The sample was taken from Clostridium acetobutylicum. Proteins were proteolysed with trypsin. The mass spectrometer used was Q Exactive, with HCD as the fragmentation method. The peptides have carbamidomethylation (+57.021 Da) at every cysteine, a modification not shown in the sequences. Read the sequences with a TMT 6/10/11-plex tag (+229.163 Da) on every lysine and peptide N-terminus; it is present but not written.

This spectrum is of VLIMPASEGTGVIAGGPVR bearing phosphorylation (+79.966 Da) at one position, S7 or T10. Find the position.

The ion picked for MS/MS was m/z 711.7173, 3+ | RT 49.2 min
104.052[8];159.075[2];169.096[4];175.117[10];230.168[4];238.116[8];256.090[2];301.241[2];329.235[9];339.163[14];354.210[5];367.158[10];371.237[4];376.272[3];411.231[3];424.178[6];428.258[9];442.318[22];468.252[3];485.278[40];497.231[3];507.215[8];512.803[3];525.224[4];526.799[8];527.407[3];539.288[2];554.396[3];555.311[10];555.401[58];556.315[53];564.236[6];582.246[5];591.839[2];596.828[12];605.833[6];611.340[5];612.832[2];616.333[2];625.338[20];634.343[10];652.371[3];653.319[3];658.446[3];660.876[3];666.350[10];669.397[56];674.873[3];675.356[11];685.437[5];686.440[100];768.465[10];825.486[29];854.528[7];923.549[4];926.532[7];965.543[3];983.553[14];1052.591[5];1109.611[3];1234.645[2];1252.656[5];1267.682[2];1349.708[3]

The site is S7, that is, VLIMPAS[Phospho]EGTGVIAGGPVR. The fragment evidence, y10 at 926.532 and y11 at 983.553, agrees with S7 but not with T10.

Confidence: very strong, 99%
Identified fragments:
- 104.052: Imm-M
- 159.075: int(GT)
- 169.096: int(PA)
- 175.117: y1
- 230.168: cleaved tag
- 301.241: a1
- 329.235: b1
- 354.210: y3-NH3
- 371.237: y3
- 411.231: y4-NH3
- 428.258: y4
- 442.318: b2
- 468.252: y5-NH3
- 485.278: y5
- 527.407: a3
- 539.288: y6-NH3
- 555.401: b3
- 556.315: y6
- 652.371: y7-NH3
- 658.446: a4
- 669.397: y7
- 675.356: y15-H3PO4^2
- 686.440: b4
- 768.465: y8
- 825.486: y9
- 854.528: b6
- 923.549: b7-H3PO4
- 926.532: y10
- 965.543: y11-H2O
- 983.553: y11
- 1052.591: b8-H3PO4
- 1109.611: b9-H3PO4
- 1252.656: y14-H3PO4
- 1267.682: b11-H3PO4
- 1349.708: y15-H3PO4